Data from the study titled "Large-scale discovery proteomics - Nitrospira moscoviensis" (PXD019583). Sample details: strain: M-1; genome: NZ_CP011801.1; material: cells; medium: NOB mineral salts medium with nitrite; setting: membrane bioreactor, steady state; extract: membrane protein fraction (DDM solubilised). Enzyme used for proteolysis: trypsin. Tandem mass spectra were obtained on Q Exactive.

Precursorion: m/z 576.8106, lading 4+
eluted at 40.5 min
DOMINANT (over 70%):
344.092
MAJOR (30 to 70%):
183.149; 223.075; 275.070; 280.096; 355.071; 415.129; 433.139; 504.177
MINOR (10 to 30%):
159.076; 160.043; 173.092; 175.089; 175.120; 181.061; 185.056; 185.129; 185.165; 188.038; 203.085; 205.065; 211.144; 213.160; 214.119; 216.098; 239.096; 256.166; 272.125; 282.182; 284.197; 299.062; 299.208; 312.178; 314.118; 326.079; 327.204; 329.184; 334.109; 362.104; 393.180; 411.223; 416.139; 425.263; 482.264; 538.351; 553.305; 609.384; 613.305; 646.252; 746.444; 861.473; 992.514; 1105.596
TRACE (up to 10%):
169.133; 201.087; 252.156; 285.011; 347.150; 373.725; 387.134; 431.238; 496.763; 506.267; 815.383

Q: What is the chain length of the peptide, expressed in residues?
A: It has 21 residues.

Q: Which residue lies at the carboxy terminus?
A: Arginine, written R.

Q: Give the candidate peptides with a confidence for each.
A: ATPIAEAMMALVLMDHALLHR (99%)

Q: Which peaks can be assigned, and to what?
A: b_2 = 173.09, y_1 = 175.12, y_2 = 312.18, y_6^2+ = 373.73, y_3 = 425.26, y_7^2+ = 431.24, y_8^2+ = 496.76, y_4 = 538.35, y_9^2+ = 553.31, y_5 = 609.38, y_6 = 746.44, y_7 = 861.47, y_8 = 992.51, y_9 = 1105.60

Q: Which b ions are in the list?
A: b2.